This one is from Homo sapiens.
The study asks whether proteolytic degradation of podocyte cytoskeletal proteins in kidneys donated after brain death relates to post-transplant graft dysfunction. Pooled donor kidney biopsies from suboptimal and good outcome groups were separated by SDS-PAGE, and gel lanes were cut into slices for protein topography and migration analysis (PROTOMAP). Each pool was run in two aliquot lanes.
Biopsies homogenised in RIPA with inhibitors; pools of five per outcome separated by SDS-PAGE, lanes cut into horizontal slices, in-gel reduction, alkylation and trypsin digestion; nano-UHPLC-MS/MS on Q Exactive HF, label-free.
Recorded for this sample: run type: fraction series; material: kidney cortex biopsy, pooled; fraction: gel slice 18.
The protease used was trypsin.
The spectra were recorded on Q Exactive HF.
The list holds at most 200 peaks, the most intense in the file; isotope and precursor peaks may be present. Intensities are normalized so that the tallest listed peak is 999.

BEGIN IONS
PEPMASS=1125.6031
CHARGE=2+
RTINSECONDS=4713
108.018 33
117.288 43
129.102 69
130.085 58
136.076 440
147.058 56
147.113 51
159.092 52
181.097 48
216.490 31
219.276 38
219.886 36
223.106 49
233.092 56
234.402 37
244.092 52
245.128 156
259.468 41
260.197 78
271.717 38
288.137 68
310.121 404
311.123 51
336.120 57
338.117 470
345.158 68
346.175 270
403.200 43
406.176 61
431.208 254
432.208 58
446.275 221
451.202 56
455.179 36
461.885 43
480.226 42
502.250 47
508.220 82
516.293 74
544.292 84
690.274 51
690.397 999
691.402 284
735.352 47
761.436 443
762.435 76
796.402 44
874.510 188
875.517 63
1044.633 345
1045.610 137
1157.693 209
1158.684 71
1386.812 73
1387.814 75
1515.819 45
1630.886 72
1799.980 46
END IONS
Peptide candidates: {"YC(pam)IGLNETQLGIIAPFWLK": "75%"}
Observed mass: 2249.192 Da
Peak labels:
147.113 y1
260.197 y2
446.275 y3
690.397 y5
761.436 y6
874.510 y7
1044.633 y9
1157.693 y10
1386.812 y12
1799.980 y16
338.117 b2
451.202 b3
508.220 b4
735.352 b6
129.102 y1-H2O
130.085 y1-NH3
310.121 a2
480.226 a4
244.092 int(NE)
245.128 int(PF)
288.137 int(C(pam)I)
345.158 int(C(pam)IG)
431.208 int(PFW)
544.292 int(PFWL)
136.076 imm(Y)
159.092 imm(W)
311.123 a2 M+1
432.208 int(PFW) M+1
691.402 y5 M+1
762.435 y6 M+1
875.517 y7 M+1
1387.814 y12 M+1